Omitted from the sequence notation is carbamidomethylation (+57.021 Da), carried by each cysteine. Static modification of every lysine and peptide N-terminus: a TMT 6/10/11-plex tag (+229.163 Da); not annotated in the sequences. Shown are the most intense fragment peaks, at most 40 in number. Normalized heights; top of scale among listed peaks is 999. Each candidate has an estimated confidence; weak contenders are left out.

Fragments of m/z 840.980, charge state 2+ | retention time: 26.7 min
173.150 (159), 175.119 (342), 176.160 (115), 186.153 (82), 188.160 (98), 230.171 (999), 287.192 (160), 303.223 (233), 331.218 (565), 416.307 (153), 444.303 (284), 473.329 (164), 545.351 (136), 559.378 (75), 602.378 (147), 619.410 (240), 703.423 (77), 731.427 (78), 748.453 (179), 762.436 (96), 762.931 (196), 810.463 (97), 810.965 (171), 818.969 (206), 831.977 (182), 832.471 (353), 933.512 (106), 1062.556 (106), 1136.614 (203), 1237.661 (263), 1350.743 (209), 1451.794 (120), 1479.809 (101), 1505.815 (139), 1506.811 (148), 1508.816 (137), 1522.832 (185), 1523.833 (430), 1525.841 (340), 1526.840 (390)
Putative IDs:
  TLTGTTEESKR | 99%
Mods: only the fixed ones | Chemical formula: C65[13C]8H127N17[15N]2O25 | Theoretical neutral mass: 1679.9460 Da | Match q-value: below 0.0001 | Organism: Mus musculus | Neutral mass: 1679.945 Da | Order not shown by the fragments: T6-E7, S9-K10
Explained peaks: intact tag at 230.171; b1 at 331.218; prec-NH3++ at 832.471; y1 at 175.119; b2 at 444.303; y9 at 1237.661; y3 at 619.410; a1 at 303.223; y10 at 1350.743; y8 at 1136.614; prec-H2O++ at 831.977; y4 at 748.453; a2 at 416.307; b4 at 602.378; b3 at 545.351; b8 at 1062.556; b7 at 933.512; y4-NH3 at 731.427; b5 at 703.423

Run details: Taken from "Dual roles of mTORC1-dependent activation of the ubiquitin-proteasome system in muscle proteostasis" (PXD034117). organism=Mus musculus. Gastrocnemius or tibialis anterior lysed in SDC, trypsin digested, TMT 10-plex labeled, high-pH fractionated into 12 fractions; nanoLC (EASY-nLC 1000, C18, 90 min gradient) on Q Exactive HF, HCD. Conditions of this sample: material: skeletal muscle. Cleaved with trypsin. Instrument = Q Exactive HF.